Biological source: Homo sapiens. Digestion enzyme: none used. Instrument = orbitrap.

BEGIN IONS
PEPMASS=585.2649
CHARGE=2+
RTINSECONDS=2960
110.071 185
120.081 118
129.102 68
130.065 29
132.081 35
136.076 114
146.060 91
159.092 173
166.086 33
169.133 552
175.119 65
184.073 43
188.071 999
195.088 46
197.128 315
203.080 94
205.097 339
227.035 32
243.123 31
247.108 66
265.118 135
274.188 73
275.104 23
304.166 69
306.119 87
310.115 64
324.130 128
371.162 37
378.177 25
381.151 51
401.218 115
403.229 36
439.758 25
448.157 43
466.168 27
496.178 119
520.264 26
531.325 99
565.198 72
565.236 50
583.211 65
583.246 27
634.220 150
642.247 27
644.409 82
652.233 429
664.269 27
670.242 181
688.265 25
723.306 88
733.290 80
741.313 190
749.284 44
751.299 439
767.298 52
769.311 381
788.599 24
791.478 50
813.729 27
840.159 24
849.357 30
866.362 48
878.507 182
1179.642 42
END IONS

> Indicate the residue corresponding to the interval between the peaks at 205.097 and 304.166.
Difference 99.069, in line with valine (V) (residue mass 99.068).

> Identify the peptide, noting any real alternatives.
GEHGDSSVPVW (prob. 99%)

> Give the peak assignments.
205.10: y1 +W, 304.17: y2 +V, 401.22: y3 +P, 324.13: b3 +GEH, 381.15: b4 +G, 496.18: b5 +D, 583.21: b6 +S, 670.24: b7 +S, 769.31: b8 +V, 866.36: b9 +P, 306.12: b3-H2O, 565.20: b6-H2O, 652.23: b7-H2O, 751.30: b8-H2O, 642.25: a7, 741.31: a8, 310.12: HGD internal, 110.07: imm. H, 159.09: imm. W
Looks chimeric with: EYSFLKEVR (2+), giving 175.12: y1, 274.19: y2, 403.23: y3, 531.33: y4, 644.41: y5, 791.48: y6, 878.51: y7